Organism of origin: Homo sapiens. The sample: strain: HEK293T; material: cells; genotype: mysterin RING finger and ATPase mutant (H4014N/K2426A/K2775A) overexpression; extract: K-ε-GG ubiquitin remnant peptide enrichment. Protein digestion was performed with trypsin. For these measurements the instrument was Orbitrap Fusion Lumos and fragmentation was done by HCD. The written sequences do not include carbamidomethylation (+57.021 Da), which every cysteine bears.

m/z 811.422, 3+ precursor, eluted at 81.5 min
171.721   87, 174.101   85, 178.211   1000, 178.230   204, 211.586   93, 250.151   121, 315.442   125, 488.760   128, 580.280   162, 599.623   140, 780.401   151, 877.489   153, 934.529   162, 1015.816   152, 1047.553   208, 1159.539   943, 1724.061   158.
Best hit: TK(gg)VSSYPVALIPGQFQEYYK
Probability: 0.60
Fragment annotation: 1159.539 y9; 580.280 y9 2+; 780.401 b6; 488.760 b8 2+ +PV; 1047.553 b9 +A